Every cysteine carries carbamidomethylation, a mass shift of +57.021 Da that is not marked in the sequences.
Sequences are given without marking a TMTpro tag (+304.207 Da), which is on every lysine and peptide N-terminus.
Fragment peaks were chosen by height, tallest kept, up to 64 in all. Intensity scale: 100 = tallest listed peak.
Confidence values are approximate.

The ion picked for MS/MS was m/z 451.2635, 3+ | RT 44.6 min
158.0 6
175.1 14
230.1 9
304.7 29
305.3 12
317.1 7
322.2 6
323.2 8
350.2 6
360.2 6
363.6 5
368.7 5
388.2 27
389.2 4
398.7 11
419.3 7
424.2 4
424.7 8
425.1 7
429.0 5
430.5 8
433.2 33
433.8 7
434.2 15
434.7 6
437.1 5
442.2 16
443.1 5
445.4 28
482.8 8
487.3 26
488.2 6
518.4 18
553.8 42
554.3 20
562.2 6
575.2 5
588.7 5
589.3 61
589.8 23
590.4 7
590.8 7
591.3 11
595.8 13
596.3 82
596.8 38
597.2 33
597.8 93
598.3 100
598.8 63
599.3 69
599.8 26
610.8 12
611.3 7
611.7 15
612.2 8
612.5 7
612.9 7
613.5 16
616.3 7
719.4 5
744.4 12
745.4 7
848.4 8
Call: FRQEVAAAR
Reliability: confident
Other candidates: none in contention
PTMs: only the fixed ones
Formula: C53[13C]7H99N17[15N]2O16
Calculated mass: 1350.7693 Da
Mass error: -0.4 ppm
Matched intensity: 29%
Labelled peaks: y1+ 175.1 | y3+ 317.1 | y4+ 388.2 | y5+ 487.3 | y6+ 616.3 | y7+ 744.4 | b2++ 304.7 | b4++ 433.2 | b5++ 482.8 | b6++ 518.4 | b7++ 553.8 | b8++ 589.3 | b2-NH3+ 591.3 | b3-NH3+ 719.4 | precursor-H2O+++ 445.4 | y4+ isotope 389.2 | y5+ isotope 488.2 | y7+ isotope 745.4

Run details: Material from Streptomyces formicae was analysed. Conditions of this sample: material: whole-cell biomass; medium: SFM agar; time: 5 days growth. Proteins were proteolysed with trypsin. Instrument: Orbitrap Eclipse; fragmentation: CID. Fragment tolerance: 0.5 m/z.